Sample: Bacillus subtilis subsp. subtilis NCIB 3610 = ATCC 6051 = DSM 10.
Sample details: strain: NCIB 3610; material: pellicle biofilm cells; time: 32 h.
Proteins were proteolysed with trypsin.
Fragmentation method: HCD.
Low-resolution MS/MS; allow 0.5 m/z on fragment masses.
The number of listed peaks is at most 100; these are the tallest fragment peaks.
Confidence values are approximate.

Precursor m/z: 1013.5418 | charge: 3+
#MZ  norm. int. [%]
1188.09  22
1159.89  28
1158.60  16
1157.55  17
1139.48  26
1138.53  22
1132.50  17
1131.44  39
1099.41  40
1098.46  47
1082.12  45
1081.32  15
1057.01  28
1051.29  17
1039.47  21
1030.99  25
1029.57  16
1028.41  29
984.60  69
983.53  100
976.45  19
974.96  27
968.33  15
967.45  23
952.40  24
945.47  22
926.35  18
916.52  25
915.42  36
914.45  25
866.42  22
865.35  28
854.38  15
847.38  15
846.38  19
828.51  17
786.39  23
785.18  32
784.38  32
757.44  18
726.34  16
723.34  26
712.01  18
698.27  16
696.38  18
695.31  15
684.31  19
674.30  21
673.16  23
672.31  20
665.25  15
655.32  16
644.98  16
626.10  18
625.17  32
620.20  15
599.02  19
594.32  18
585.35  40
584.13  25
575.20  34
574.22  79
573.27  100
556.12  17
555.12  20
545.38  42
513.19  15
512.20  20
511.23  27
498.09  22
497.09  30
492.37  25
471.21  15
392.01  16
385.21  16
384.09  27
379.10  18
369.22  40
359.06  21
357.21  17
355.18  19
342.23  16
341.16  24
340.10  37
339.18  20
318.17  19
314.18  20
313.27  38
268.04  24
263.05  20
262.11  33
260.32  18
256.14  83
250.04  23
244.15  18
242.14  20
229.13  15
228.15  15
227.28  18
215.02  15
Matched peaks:
  242.14 y(2)-H2O
  256.14 b(3)
  369.22 b(4)
  471.21 y(4)-NH3
  545.38 y(5)
  594.32 b(6)
  723.34 b(7)
  757.44 y(7)
  784.38 y(15)++
  914.45 b(17)++
  967.45 b(9)
  968.33 b(9) isotope
  983.53 y(9)
  984.60 y(9) isotope
  1098.46 y(10)
  1099.41 y(10) isotope
Top candidate: ALAIQPELMLFDEPTSALDPELVGEVLK (high)
Mods: none
Formula: C138H224N30O44S
Mass error: +3.4 ppm
Bonds covered: 11 of 27
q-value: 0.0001
Protein: L-cystine import ATP-binding protein TcyC (tcyC, P39456)
Protein's organism: Bacillus subtilis